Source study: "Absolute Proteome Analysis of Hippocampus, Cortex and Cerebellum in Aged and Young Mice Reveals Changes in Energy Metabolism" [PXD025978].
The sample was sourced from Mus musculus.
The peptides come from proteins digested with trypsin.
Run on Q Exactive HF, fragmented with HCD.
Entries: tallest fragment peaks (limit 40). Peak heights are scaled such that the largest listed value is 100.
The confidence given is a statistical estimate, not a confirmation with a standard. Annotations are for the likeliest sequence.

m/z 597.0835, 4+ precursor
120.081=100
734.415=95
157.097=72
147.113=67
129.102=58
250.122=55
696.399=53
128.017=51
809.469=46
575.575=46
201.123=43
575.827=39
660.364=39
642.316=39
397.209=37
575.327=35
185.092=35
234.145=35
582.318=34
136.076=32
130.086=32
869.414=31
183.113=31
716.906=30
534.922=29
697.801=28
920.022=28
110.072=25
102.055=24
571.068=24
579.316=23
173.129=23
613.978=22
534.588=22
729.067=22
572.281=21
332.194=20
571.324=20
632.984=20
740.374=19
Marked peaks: 120.081 imm F; 734.415 y20+++; 157.097 a2; 147.113 y1; 129.102 y1-H2O; 250.122 y2; 696.399 y19+++; 575.575 y21++++ iso1; 201.123 internal TV; 575.827 y21++++ iso2; 660.364 y12++; 575.327 y21++++; 185.092 b2; 582.318 b12-NH3++; 130.086 y1-NH3; 183.113 internal TV-H2O; 716.906 y13++; 102.055 imm E; 173.129 internal TV-CO
Sequence: SPNGTIRNILGGTVFREPIICK 0.90
PTMs: none | Calculated mass: 2384.2998 Da | Precursor mass error: +2.1 ppm | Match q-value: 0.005 | Protein match: Isocitrate dehydrogenase [NADP], mitochondrial (Idh2, P54071) | Position in protein: 134-155 | Precursor neutral mass: 2384.305 Da | Order taken from the database: G4-I9, G11-I20